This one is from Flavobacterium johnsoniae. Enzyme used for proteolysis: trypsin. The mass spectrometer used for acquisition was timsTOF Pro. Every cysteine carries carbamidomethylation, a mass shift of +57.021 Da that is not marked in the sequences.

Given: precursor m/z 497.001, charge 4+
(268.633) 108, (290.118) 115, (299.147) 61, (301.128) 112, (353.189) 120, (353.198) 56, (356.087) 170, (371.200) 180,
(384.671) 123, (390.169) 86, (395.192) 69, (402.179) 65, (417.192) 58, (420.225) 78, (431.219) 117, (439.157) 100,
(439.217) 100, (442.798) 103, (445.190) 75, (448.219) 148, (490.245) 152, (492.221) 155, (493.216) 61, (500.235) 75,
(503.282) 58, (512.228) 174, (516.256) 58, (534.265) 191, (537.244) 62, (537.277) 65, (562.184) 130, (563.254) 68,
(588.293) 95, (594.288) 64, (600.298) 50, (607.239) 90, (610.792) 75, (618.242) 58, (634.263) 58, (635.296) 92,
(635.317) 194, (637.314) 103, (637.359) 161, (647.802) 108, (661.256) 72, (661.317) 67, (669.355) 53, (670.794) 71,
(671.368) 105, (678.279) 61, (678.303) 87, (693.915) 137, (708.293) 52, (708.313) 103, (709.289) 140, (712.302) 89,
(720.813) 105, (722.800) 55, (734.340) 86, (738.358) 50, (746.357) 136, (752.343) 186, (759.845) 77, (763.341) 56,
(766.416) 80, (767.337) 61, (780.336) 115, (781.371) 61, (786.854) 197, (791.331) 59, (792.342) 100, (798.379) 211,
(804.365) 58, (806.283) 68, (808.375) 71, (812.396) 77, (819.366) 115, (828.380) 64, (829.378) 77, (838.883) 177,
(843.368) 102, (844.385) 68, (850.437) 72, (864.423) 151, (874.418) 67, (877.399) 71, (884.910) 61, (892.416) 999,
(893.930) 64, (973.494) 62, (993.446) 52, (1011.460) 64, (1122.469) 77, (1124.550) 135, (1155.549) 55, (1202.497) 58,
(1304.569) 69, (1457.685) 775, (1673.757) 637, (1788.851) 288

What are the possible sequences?
VVLTDYRGDAPYTYHSK (confidence 99%)

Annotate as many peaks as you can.
  299.147 y7+++
  353.189 y3-H2O+
  371.200 y3+
  402.179 int. TYH
  439.217 y7-H2O++
  448.219 y7++
  492.221 int. DYRG
  516.256 y4-H2O+
  534.265 y4+
  537.277 b10-NH3++
  635.317 y5+
  647.802 y11++
  786.854 y13++
  798.379 y6+
  828.380 y14-H2O++
  884.910 y15-H2O++
  893.930 y15++
  1457.685 y12+
  1673.757 y14+

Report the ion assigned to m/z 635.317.
m/z 635.317, ion y5+, the last 5 residues (TYHSK), charge 1+.